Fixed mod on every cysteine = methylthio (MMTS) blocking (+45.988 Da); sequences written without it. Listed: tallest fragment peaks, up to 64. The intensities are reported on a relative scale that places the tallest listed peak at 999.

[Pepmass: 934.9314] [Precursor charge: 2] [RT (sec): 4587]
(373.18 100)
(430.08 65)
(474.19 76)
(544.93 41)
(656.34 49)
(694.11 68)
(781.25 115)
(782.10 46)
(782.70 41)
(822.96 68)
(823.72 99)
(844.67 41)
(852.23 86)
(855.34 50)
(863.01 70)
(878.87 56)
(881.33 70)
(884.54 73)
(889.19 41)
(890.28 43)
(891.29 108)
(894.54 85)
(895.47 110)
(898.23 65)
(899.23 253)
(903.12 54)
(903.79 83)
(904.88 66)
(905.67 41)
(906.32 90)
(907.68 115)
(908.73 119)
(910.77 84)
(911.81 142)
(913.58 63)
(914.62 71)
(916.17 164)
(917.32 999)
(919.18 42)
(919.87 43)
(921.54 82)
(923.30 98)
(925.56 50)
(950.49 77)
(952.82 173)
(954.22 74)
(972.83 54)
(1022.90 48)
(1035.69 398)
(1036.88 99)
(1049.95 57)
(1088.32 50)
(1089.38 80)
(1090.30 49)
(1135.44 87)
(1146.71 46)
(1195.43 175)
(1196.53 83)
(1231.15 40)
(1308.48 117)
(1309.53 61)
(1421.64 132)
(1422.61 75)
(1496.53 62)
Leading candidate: M(ox)NSVLIDDLASCATPTR
Assignment confidence: fairly confident, 90%
Molecular formula: C75H129N21O28S3 | Calculated monoisotopic mass: 1867.8478 Da | Error: +0.2 ppm | Matched intensity: 21% | Cleavages seen: 8 of 16 | Source protein: C-type LECtin (hrg-11.3, G5ECR0) | Location: 568-584 | Protein's organism: Caenorhabditis elegans | Neutral mass: 1867.848 Da | Stretches of unproven order: M1-V4, D7-L9, C12-A13, P15-R17
Fragment matches: 373.18: y3, 474.19: y4, 694.11: y6, 781.25: y7, 852.23: y8, 1195.43: y11, 1308.48: y12, 1421.64: y13, 1088.32: b10, 1496.53: b14, 430.08: b4-18, 656.34: b6-18, 782.10: y7 M+1, 1196.53: y11 M+1, 1309.53: y12 M+1, 1422.61: y13 M+1

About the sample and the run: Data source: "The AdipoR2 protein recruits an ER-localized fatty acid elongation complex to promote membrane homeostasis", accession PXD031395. Organisms in this study: Caenorhabditis elegans and Homo sapiens. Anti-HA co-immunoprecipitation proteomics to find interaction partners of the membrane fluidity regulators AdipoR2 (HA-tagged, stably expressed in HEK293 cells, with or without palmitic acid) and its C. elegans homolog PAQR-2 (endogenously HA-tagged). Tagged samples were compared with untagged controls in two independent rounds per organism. Sample details: material: whole worms; extract: anti-HA immunoprecipitate; method: Orbitrap Fusion, CID ion trap. The enzyme used for digestion was trypsin. How were the ions fragmented? By CID. Low-resolution MS/MS; allow 0.5 m/z on fragment masses.